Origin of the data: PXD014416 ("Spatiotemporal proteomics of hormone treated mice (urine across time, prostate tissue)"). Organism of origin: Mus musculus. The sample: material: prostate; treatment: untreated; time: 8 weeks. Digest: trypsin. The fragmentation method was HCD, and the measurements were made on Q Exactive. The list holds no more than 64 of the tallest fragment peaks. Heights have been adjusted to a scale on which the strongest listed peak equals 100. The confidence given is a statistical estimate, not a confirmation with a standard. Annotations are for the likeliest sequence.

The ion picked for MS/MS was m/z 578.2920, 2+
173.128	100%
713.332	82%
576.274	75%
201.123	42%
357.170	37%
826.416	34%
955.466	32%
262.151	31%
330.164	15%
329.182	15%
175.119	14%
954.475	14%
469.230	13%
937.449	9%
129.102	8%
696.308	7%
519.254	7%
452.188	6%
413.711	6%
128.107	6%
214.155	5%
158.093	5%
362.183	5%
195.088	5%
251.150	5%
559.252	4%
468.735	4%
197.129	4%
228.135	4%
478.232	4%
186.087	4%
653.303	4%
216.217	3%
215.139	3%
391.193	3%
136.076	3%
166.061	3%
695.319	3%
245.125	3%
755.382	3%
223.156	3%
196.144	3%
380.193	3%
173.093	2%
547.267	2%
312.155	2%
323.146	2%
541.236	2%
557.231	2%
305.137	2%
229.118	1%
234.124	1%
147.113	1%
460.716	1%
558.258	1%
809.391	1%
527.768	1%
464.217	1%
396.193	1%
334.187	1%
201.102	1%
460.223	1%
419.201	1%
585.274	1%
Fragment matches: y1-NH3+ 158.093; a2+ 173.128; y1+ 175.119; internal GQ 186.087; internal HG 195.088; b2+ 201.123; internal IH-CO 223.156; internal VQ(+0.98) 229.118; y2-NH3+ 245.125; internal IH 251.150; y2+ 262.151; b3-H2O+ 312.155; internal HGQ 323.146; b3+ 330.164; y6++ 357.170; internal Q(+0.98)IH 380.193; y3+ 391.193; y7++ 413.711; internal HGQE 452.188; y8-H2O++ 469.230; y8++ 478.232; y4+ 519.254; y9++ 527.768; y5-H2O+ 558.258; y5-NH3+ 559.252; y5+ 576.274; y6-H2O+ 695.319; y6-NH3+ 696.308; y6+ 713.332; y7-NH3+ 809.391; y7+ 826.416; y8-H2O+ 937.449; y8+ 955.466
Assignment: TVQ(+0.98)IHGQESR
ID confidence: 99%
Next best: none found
Modified residues: deamidation on Q3
Calculated mass: 1154.5680 Da
Mass error: +1.3 ppm
Bond coverage: 9 of 9
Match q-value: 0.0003
Protein: Protein-glutamine gamma-glutamyltransferase 4 (Tgm4, Q8BZH1)
Position in protein: 515-524
Precursor neutral mass: 1154.569 Da